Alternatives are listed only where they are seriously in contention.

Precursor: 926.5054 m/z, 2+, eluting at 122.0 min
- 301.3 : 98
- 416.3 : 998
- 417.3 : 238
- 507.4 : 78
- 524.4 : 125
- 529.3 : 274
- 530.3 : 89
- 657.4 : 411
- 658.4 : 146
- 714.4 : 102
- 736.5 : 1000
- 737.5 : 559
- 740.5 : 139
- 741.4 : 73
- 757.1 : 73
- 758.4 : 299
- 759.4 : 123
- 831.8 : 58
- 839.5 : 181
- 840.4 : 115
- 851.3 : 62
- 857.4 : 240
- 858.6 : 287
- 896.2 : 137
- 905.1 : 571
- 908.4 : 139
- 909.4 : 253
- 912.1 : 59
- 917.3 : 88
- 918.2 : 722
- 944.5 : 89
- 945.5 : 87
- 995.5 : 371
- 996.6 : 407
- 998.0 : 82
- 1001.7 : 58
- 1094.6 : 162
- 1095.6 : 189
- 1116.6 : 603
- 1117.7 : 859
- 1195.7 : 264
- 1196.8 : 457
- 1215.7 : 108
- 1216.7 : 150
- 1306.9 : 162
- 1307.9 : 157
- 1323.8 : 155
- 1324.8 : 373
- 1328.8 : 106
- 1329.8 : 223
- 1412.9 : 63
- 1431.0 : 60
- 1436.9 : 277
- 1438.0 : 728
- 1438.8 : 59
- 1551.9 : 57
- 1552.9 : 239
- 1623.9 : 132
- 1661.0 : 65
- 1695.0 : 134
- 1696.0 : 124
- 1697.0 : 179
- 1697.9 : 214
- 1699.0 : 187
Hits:
1) (tmt)-ADIQTVSGDVITTFR (99%)
Modifications: a TMT 6/10/11-plex tag on the N-terminus
Theoretical neutral mass: 1850.9941 Da
Precursor mass error: +1.2 ppm
Intensity explained: 50%
Cleavages seen: 11 of 14
Precursor neutral mass: 1850.996 Da
Marked peaks: 301.3 (b1), 416.3 (b2), 417.3 (b2 13C), 507.4 (y4-NH3), 524.4 (y4), 529.3 (b3), 530.3 (b3 13C), 657.4 (b4), 658.4 (b4 13C), 736.5 (y6), 737.5 (y6 13C), 740.5 (b5-H2O), 758.4 (b5), 759.4 (b5 13C), 839.5 (b6-H2O), 851.3 (y7), 857.4 (b6), 908.4 (y8), 917.3 (prec-H2O++), 944.5 (b7), 995.5 (y9), 1001.7 (b8), 1094.6 (y10), 1116.6 (b9), 1195.7 (y11), 1215.7 (b10), 1323.8 (y12), 1328.8 (b11), 1412.9 (b12-NH3), 1436.9 (y13), 1551.9 (y14), 1661.0 (b14-NH3)

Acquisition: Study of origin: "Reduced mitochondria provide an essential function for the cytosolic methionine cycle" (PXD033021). Organism of origin: Paratrimastix pyriformis. Sample details: material: cells; tmt channels: differential centrifugation subcellular fractions (LOPIT). The protein sample was treated with trypsin for digestion. Spectra from Orbitrap Fusion, fragmentation method CID. Low-resolution MS/MS; allow 0.5 m/z on fragment masses.